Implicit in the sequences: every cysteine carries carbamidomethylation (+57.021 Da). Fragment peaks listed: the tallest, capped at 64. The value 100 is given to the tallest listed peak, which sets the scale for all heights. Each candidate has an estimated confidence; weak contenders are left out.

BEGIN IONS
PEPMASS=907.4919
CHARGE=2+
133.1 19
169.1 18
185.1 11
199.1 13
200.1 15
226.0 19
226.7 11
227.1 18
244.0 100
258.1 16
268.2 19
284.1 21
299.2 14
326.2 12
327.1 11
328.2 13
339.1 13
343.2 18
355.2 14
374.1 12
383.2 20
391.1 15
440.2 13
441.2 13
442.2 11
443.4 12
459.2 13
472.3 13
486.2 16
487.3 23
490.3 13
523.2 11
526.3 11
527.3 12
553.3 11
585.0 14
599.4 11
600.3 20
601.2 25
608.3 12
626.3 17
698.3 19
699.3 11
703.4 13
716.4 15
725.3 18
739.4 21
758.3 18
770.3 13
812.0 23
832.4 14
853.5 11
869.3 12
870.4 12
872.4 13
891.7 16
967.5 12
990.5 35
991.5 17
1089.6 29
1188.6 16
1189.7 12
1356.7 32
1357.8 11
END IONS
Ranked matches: {"DQVDPAVVSAMTLLVQK": 0.99}
Modified residues: none; Chemical formula: C79H136N20O26S; Calculated mass: 1812.9655 Da; Mass error: +2.0 ppm; Share of listed intensity explained: 41%; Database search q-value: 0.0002; Protein match: Photosystem I assembly BtpA (Tery_4795, Q10VH8); Location: 67-83; Protein's organism: Trichodesmium erythraeum; Precursor neutral mass: 1812.969 Da; Order taken from the database: D1-Q2, P5-A6, S9-A10, M11-T12, V15-K17
Matched peaks: 374.1: y3, 487.3: y4, 600.3: y5, 832.4: y7, 990.5: y9, 1089.6: y10, 1188.6: y11, 1356.7: y13, 244.0: b2, 343.2: b3, 626.3: b6, 725.3: b7, 258.1: y2-NH3, 226.0: b2-H2O, 326.2: b3-NH3, 440.2: b4-H2O, 608.3: b6-H2O, 991.5: y9 13C, 1189.7: y11 13C, 1357.8: y13 13C

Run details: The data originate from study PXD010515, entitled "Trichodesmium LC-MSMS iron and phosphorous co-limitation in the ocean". Organism(s): Trichodesmium erythraeum IMS101. Recorded for this sample: strain: IMS101. The enzyme used for digestion was trypsin. The instrument used was Orbitrap Fusion. The fragment scans are low resolution (about ±0.5 m/z).